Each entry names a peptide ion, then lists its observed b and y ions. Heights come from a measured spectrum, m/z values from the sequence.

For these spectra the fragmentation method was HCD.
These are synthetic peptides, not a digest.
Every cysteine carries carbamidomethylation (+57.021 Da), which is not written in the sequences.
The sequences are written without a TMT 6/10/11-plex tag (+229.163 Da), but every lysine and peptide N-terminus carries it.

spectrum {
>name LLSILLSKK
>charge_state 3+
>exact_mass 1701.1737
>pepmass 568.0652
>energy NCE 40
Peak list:
1. 1246.85 ... 40 y7
2. 1159.82 ... 20 y6
3. 1046.73 ... 100 y5
4. 969.65 ... 50 b7
5. 933.65 ... 160 y4
6. 882.62 ... 90 b6
7. 820.57 ... 290 y3
8. 769.54 ... 320 b5
9. 733.53 ... 80 y2
10. 680.47 ... 999 y8(2+)
11. 663.96 ... 150 b8(2+)
12. 656.45 ... 370 b4
13. 623.93 ... 839 y7(2+)
14. 580.41 ... 280 y6(2+)
15. 543.37 ... 390 b3
16. 523.87 ... 420 y5(2+)
17. 467.33 ... 300 y4(2+)
18. 456.34 ... 450 b2
19. 410.79 ... 290 y3(2+)
20. 376.28 ... 410 y1
21. 367.27 ... 70 y2(2+)
22. 343.25 ... 799 b1
}

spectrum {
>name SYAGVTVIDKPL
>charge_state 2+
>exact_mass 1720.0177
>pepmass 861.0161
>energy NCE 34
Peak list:
1. 1492.88 ... 30 b10
2. 1404.83 ... 40 y11
3. 1241.77 ... 80 y10
4. 1170.73 ... 130 y9
5. 1135.62 ... 589 b9
6. 1113.71 ... 30 y8
7. 1020.59 ... 130 b8
8. 1014.64 ... 210 y7
9. 913.59 ... 80 y6
10. 907.51 ... 180 b7
11. 814.52 ... 160 y5
12. 808.44 ... 220 b6
13. 795.47 ... 70 b11(2+)
14. 746.94 ... 999 b10(2+)
15. 707.39 ... 300 b5
16. 701.44 ... 180 y4
17. 608.32 ... 230 b4
18. 586.41 ... 889 y3
19. 551.30 ... 270 b3
20. 480.27 ... 220 b2
21. 317.20 ... 240 b1
22. 229.15 ... 50 y2
}

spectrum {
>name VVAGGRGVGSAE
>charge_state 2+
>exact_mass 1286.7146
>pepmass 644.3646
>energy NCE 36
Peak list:
1. 959.49 ... 669 y11
2. 860.42 ... 370 y10
3. 789.38 ... 190 y9
4. 769.49 ... 30 b6
5. 732.36 ... 30 y8
6. 675.34 ... 10 y7
7. 613.39 ... 90 b5
8. 570.84 ... 310 b11(2+)
9. 556.37 ... 80 b4
10. 535.32 ... 200 b10(2+)
11. 519.24 ... 50 y6
12. 499.34 ... 200 b3
13. 491.80 ... 50 b9(2+)
14. 463.29 ... 70 b8(2+)
15. 462.22 ... 20 y5
16. 428.31 ... 410 b2
17. 413.76 ... 60 b7(2+)
18. 385.25 ... 300 b6(2+)
19. 363.15 ... 70 y4
20. 329.24 ... 999 b1
21. 306.13 ... 30 y3
22. 219.10 ... 220 y2
23. 148.06 ... 150 y1
}

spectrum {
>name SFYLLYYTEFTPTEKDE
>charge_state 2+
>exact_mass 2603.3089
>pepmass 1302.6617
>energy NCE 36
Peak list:
1. 1751.82 ... 20 y12
2. 1588.76 ... 40 y11
3. 1556.79 ... 20 b10
4. 1425.69 ... 80 y10
5. 1409.72 ... 20 b9
6. 1324.65 ... 50 y9
7. 1280.68 ... 60 b8
8. 1229.14 ... 20 b16(2+)
9. 1195.60 ... 110 y8
10. 1179.63 ... 90 b7
11. 1048.54 ... 180 y7
12. 1016.57 ... 350 b6
13. 947.49 ... 659 y6
14. 853.50 ... 779 b5
15. 850.44 ... 30 y5
16. 749.39 ... 110 y4
17. 740.42 ... 999 b4
18. 627.33 ... 849 b3
19. 620.35 ... 250 y3
20. 464.27 ... 400 b2
21. 317.20 ... 220 b1
}